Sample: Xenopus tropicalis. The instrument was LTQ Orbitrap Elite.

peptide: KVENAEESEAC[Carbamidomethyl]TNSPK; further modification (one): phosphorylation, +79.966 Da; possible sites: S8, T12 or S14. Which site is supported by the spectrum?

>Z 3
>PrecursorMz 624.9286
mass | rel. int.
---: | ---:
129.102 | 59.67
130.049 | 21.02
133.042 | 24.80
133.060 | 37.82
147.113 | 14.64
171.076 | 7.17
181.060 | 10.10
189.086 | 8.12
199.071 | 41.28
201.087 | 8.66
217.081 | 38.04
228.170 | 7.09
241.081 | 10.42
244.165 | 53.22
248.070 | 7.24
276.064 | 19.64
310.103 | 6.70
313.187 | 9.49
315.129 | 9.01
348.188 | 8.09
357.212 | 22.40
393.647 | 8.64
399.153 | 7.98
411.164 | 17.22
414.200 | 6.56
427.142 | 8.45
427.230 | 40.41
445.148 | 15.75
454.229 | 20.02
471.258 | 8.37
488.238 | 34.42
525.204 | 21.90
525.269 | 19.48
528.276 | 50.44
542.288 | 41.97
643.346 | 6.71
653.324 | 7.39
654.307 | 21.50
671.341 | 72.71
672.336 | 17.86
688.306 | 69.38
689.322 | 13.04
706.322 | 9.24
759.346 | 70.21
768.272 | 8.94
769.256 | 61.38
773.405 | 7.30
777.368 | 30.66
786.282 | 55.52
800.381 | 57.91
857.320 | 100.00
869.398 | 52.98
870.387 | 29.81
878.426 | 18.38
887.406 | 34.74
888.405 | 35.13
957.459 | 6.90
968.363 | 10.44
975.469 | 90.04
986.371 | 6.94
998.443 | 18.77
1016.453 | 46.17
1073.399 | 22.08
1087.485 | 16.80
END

The modified site is S14, giving KVENAEESEAC[Carbamidomethyl]TNS[Phospho]PK. On the basis of y3 at 411.164 and y4 at 525.204, the site that fits is S14, not T12. The ion evidence from y6 at 786.282, y7 at 857.320 and b9 at 1016.453 matches a modified S14 and not a modification on S8.

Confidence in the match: 0.99
Assignments: 857.320 y7; 671.341 b6; 759.346 y7-98; 688.306 y6-98; 769.256 y6-17; 129.102 y1-18; 800.381 b7; 786.282 y6; 244.165 y2; 869.398 b8-18; 528.276 y5-98; 1016.453 b9; 542.288 b5; 199.071 int. ES-18; 427.230 y4-98; 217.081 int. ES; 888.405 y8-98; 887.406 b8; 870.387 b8-17; 133.042 imm C(cam); 357.212 b3; 1073.399 y9; 525.204 y4; 654.307 b6-17; 454.229 b4-17; 525.269 b5-17; 998.443 b9-18; 672.336 b6 13C; 411.164 y3; 1087.485 b10; 147.113 y1; 968.363 y8-18; 313.187 y3-98; 315.129 int. ENA; 768.272 y6-18; 201.087 int. AE; 393.647 y6^2; 471.258 b4; 189.086 int. ES-28; 653.324 b6-18; 228.170 b2; 986.371 y8; 643.346 a6; 414.200 int. VENA